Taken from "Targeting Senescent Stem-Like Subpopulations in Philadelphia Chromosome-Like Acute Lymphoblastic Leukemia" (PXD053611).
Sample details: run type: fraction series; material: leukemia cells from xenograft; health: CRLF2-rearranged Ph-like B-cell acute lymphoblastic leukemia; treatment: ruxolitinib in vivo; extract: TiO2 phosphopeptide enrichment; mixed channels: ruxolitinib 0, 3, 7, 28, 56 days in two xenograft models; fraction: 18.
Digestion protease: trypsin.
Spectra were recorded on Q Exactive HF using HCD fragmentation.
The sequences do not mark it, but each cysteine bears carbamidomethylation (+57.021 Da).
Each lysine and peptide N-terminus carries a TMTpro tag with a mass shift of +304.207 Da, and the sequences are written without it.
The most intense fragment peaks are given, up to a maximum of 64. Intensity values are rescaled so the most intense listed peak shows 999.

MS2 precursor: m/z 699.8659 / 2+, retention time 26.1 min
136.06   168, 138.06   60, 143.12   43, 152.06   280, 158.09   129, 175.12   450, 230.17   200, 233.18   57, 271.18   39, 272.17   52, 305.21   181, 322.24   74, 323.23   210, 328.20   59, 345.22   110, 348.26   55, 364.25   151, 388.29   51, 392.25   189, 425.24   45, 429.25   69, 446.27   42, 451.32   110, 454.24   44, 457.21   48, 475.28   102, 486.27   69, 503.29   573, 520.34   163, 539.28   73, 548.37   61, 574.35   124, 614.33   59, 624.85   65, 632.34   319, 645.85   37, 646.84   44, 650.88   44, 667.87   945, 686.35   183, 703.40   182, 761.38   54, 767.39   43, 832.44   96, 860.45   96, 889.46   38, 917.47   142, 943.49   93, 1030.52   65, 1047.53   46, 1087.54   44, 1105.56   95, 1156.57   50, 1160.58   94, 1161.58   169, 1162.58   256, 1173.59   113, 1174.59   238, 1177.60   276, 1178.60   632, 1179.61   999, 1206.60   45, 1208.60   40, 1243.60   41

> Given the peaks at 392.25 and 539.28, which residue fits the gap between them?
Spacing 147.03 -> methionine (M) with oxidation, residue mass 147.04.

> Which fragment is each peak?
175.12 (y1 +R); 345.22 (y3 +GL); 446.27 (y4 +T); 503.29 (y5 +G); 632.34 (y6 +E); 761.38 (y7 +E); 860.45 (y8 +V); 392.25 (b1 +S); 539.28 (b2 +M[Oxidation]); 767.39 (b4 +VE); 158.09 (y1-NH3); 271.18 (y2-NH3); 328.20 (y3-NH3); 429.25 (y4-NH3); 486.27 (y5-NH3); 614.33 (y6-H2O); 943.49 (y9-CH4SO); 475.28 (b2-CH4SO); 574.35 (b3-CH4SO); 703.40 (b4-CH4SO); 832.44 (b5-CH4SO); 889.46 (b6-CH4SO); 1047.53 (b8-CH4SO); 1206.60 (b9-H2O); 364.25 (a1); 667.87 (prec-CH4SO(2+)); 305.21 (tag ion)

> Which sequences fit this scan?
1. SM[Oxidation]VEEGTGLR	secure

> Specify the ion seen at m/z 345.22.
The peak at m/z 345.22 belongs to y3, i.e. the last 3 residues (GLR), charge 1+.